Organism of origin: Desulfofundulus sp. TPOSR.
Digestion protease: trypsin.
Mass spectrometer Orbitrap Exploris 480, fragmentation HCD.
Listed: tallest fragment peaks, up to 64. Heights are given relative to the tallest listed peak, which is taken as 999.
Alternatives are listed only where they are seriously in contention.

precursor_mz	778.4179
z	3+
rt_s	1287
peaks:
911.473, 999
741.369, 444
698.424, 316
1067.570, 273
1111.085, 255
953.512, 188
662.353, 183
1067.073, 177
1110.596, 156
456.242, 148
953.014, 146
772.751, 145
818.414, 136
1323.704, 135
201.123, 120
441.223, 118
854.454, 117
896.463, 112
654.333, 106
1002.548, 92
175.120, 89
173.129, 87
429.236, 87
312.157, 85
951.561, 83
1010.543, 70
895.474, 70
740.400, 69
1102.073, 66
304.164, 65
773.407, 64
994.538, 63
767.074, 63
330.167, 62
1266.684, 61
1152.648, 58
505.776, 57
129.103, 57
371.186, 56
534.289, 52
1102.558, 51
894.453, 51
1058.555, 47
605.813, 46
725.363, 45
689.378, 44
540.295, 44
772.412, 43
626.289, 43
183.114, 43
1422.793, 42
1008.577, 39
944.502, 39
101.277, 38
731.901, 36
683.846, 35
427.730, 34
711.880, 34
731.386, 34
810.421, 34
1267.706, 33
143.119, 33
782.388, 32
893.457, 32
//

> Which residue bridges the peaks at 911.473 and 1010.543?
The gap amounts to 99.070; the matching residue is valine (V) at residue mass 99.068.

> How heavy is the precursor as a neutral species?
That works out to 2332.232 Da: (m/z − 1.00728) × 3.

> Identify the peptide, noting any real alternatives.
1. LSEVLRPGVGSGNGVGLSNVHER	99%

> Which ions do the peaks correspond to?
173.129	a2
175.120	y1
183.114	b2-H2O
201.123	b2
304.164	y2
312.157	b3-H2O
330.167	b3
371.186	y6++
427.730	y7++
429.236	b4
441.223	y3
456.242	y8++
505.776	y9++
534.289	y10++
540.295	y4
654.333	y5
662.353	b14++
698.424	b6
711.880	b15++
731.386	b16-H2O++
731.901	b16-NH3++
740.400	b16++
741.369	y6
772.412	precursor-H2O+++
772.751	precursor-NH3+++
818.414	y17++
854.454	y7
893.457	y8-H2O
894.453	y8-NH3
896.463	y18++
911.473	y8
944.502	y19-NH3++
951.561	b9
953.014	y19++
953.512	y19++ iso1
1002.548	y20++
1008.577	b10
1010.543	y9
1058.555	y21-NH3++
1067.073	y21++
1067.570	y10
1102.073	y22-NH3++
1110.596	y22++
1152.648	b12
1266.684	b13
1323.704	b14
1422.793	b15